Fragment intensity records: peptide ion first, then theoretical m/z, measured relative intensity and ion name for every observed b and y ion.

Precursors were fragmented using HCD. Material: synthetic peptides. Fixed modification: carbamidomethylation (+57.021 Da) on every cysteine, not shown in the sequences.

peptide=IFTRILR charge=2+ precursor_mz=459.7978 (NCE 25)
* {175.119, 100} "y1"
* {261.160, 33} "b2"
* {279.198, 3} "y4++"
* {288.203, 9} "y2"
* {329.722, 14} "y5++"
* {401.287, 17} "y3"
* {403.256, 24} "y6++"
* {518.309, 8} "b4"
* {631.393, 12} "b5"
* {658.436, 11} "y5"
* {744.477, 90} "b6"

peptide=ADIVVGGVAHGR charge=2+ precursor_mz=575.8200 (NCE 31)
* {175.119, 2} "y1"
* {187.071, 3} "b2"
* {232.140, 5} "y2"
* {300.155, 66} "b3"
* {327.178, 6} "y7++"
* {369.199, 4} "y3"
* {376.712, 14} "y8++"
* {399.224, 31} "b4"
* {426.246, 9} "y9++"
* {440.236, 11} "y4"
* {482.788, 6} "y10++"
* {498.292, 4} "b5"
* {539.305, 4} "y5"
* {540.301, 2} "y11++"
* {596.326, 15} "y6"
* {612.335, 1} "b7"
* {653.348, 100} "y7"
* {711.404, 1} "b8"
* {752.416, 83} "y8"
* {851.485, 25} "y9"
* {964.569, 1} "y10"

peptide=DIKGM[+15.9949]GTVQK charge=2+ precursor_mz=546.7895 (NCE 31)
* {147.113, 32} "y1"
* {229.118, 7} "b2"
* {275.171, 12} "y2"
* {357.213, 3} "b3"
* {360.173, 2} "b7++"
* {374.240, 3} "y3"
* {432.734, 100} "y8++"
* {489.276, 56} "y9++"
* {532.309, 10} "y5"
* {561.270, 3} "b5"
* {679.344, 5} "y6"
* {719.339, 10} "b7"
* {736.366, 64} "y7"
* {818.408, 7} "b8"
* {864.461, 26} "y8"
* {946.466, 5} "b9"

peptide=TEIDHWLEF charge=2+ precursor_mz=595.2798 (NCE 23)
* {166.086, 73} "y1"
* {231.098, 36} "b2"
* {295.129, 19} "y2"
* {344.182, 3} "b3"
* {391.677, 3} "b6++"
* {408.213, 2} "y3"
* {448.219, 8} "b7++"
* {480.235, 1} "y7++"
* {512.740, 47} "b8++"
* {594.292, 2} "y4"
* {596.267, 4} "b5"
* {731.351, 2} "y5"
* {782.347, 15} "b6"
* {846.378, 8} "y6"
* {895.431, 73} "b7"
* {959.462, 36} "y7"
* {1024.473, 100} "b8"
* {1088.505, 2} "y8"

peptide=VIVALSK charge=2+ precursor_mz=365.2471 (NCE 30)
* {147.113, 16} "y1"
* {213.160, 36} "b2"
* {234.145, 77} "y2"
* {312.228, 2} "b3"
* {347.229, 44} "y3"
* {418.266, 41} "y4"
* {517.334, 100} "y5"
* {630.419, 22} "y6"

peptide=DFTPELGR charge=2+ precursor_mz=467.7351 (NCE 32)
* {175.119, 3} "y1"
* {232.140, 5} "y2"
* {263.103, 29} "b2"
* {286.164, 38} "y5++"
* {336.687, 6} "y6++"
* {345.224, 17} "y3"
* {364.150, 6} "b3"
* {474.267, 15} "y4"
* {571.320, 100} "y5"
* {672.367, 24} "y6"

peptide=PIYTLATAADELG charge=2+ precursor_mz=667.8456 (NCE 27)
* {189.123, 93} "y2"
* {211.144, 18} "b2"
* {374.207, 20} "b3"
* {433.193, 5} "y4"
* {475.255, 24} "b4"
* {504.230, 7} "y5"
* {575.267, 8} "y6"
* {588.339, 27} "b5"
* {659.376, 87} "b6"
* {676.315, 7} "y7"
* {747.352, 7} "y8"
* {760.424, 50} "b7"
* {831.461, 29} "b8"
* {902.498, 35} "b9"
* {1017.525, 76} "b10"
* {1146.568, 100} "b11"
* {1237.631, 9} "y12"

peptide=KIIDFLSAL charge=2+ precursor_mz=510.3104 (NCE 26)
* {132.102, 100} "y1"
* {203.139, 85} "y2"
* {242.186, 4} "b2"
* {290.171, 32} "y3"
* {355.270, 21} "b3"
* {365.729, 7} "b6++"
* {403.255, 8} "y4"
* {409.245, 13} "b7++"
* {444.763, 2} "b8++"
* {470.297, 11} "b4"
* {617.366, 41} "b5"
* {730.450, 57} "b6"
* {778.435, 3} "y7"
* {817.482, 91} "b7"
* {888.519, 99} "b8"

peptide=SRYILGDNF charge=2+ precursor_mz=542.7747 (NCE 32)
* {166.086, 52} "y1"
* {244.140, 11} "b2"
* {280.129, 15} "y2"
* {403.214, 2} "b7++"
* {407.204, 13} "b3"
* {520.288, 76} "b4"
* {565.262, 4} "y5"
* {633.372, 87} "b5"
* {690.393, 34} "b6"
* {805.420, 100} "b7"
* {919.463, 54} "b8"